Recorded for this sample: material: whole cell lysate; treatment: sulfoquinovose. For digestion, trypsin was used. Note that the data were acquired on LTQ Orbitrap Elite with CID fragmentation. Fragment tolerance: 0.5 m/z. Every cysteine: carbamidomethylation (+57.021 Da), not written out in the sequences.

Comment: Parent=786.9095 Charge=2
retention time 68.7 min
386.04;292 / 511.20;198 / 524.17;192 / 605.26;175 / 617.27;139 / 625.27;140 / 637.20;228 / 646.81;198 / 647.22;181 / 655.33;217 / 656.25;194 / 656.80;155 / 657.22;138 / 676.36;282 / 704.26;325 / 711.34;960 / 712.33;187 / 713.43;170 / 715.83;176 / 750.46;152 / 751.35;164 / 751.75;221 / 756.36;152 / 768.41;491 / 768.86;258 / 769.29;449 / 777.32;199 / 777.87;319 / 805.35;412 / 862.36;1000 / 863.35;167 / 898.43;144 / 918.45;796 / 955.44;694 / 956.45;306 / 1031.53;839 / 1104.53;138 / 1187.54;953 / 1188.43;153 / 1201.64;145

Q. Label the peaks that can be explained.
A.
- b7-H2O, 524.17
- y5, 605.26
- b8, 655.33
- y6, 676.36
- y14^2+, 715.83
- b9-H2O, 750.46
- y15^2+ or b9-NH3, 751.35
- b9, 768.41
- precursor-H2O^2+, 777.87
- y7, 805.35
- y8, 918.45
- y9, 1031.53
- y11, 1201.64

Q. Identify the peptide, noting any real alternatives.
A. AAGGDGLLLEASIEEK
Confidence: 0.99